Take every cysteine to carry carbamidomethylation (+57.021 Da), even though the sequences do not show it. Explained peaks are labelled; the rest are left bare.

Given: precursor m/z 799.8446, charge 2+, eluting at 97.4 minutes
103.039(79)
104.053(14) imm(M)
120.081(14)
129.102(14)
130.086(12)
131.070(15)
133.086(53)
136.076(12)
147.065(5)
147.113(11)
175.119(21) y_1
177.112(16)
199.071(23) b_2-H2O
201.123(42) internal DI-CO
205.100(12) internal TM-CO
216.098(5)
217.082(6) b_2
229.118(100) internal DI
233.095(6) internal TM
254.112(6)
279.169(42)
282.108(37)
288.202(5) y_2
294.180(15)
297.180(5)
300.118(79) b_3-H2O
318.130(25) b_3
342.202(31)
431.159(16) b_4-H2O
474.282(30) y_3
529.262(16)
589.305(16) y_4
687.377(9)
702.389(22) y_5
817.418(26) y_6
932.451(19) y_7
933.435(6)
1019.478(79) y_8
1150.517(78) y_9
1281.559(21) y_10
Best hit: DTTMMSDDIDWLR
Probability correct: 0.99
Alternative assignments: none close
Modified residues: none
Monoisotopic mass: 1597.6752 Da
Mass error: -0.4 ppm
Share of listed intensity explained: 61%
Organism: Homo sapiens
Order not fixed by the main ion series: D1-T2

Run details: Sampled organism(s): Homo sapiens. Conditions of this sample: material: ejaculated spermatozoa. Fragmented by HCD.